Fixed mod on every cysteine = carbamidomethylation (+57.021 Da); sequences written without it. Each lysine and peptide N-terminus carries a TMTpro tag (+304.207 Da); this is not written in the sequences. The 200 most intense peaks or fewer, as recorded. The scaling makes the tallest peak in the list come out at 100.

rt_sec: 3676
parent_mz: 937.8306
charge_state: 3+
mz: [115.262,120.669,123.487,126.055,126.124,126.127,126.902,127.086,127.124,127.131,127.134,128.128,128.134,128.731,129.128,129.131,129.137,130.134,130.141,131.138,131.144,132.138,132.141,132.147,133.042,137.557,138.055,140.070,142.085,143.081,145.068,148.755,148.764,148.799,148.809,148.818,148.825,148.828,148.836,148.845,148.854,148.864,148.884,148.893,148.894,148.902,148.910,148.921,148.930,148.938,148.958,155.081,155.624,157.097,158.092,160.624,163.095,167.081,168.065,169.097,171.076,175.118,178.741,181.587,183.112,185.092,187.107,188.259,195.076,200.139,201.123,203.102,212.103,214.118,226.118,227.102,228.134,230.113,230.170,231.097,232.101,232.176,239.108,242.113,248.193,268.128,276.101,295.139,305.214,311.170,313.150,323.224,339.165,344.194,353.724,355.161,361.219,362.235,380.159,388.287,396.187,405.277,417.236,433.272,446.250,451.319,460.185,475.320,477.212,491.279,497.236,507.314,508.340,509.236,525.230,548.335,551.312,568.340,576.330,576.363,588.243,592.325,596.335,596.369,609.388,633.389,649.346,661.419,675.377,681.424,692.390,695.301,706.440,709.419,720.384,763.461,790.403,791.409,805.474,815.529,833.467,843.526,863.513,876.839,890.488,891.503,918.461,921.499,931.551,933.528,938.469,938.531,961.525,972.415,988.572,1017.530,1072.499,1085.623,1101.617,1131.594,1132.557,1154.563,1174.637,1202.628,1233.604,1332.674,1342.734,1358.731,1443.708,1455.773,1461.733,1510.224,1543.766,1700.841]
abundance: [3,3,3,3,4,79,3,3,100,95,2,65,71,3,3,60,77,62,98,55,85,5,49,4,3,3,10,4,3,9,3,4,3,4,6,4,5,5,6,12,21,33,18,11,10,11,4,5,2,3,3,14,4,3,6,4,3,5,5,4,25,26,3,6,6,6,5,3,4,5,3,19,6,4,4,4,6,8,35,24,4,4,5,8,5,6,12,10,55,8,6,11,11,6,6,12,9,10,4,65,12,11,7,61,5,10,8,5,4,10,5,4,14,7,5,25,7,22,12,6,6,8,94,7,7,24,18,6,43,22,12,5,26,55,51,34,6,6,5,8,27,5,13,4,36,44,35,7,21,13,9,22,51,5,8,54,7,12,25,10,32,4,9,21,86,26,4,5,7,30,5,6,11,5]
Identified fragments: 126.124 -> tag reporter, 126.127 -> tag reporter, 127.124 -> tag reporter, 127.131 -> tag reporter, 127.134 -> tag reporter, 128.128 -> tag reporter, 128.134 -> tag reporter, 129.128 -> tag reporter, 129.131 -> tag reporter, 129.137 -> tag reporter, 130.134 -> tag reporter, 130.141 -> tag reporter, 131.138 -> tag reporter, 131.144 -> tag reporter, 132.138 -> tag reporter, 132.141 -> tag reporter, 132.147 -> tag reporter, 212.103 -> int(TGA-18), 226.118 -> int(GAP), 230.113 -> int(TGA), 242.113 -> int(GAP(ox)), 268.128 -> int(GPP(ox)), 305.214 -> cleaved tag, 313.150 -> int(AP(ox)GA), 339.165 -> int(P(ox)GAP), 353.724 -> y4^2, 355.161 -> int(PP(ox)GS), 362.235 -> b1, 396.187 -> int(P(ox)GAPG), 451.319 -> y1, 491.279 -> b2, 508.340 -> y2, 509.236 -> int(PGPP(ox)GS), 525.230 -> int(PP(ox)GSP(ox)G), 551.312 -> y9^2, 592.325 -> b3, 609.388 -> y3, 649.346 -> b4, 692.390 -> a5, 706.440 -> y4, 720.384 -> b5, 763.461 -> y5, 805.474 -> a6, 833.467 -> b6, 890.488 -> b7, 931.551 -> y7, 933.528 -> a8, 961.525 -> b8, 988.572 -> y8, 1101.617 -> y9, 1131.594 -> b10, 1174.637 -> a11, 1202.628 -> b11, 1358.731 -> y12, 1455.773 -> y13
Possible sequences:
* GETGALGAP(ox)GAPGPP(ox)GSP(ox)GPAGPTGK [65%]
* GETGALGAP(ox)GAP(ox)GPPGSP(ox)GPAGPTGK [5%]
* another sequence or form [30%]
Measured neutral mass: 2810.470 Da

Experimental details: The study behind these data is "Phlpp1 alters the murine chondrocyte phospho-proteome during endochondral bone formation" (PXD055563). Derived from Mus musculus. Recorded for this sample: material: chondrocytes; extract: total protein (unenriched); fraction: 01. Proteolysis: trypsin. Instrument used: Orbitrap Fusion Lumos.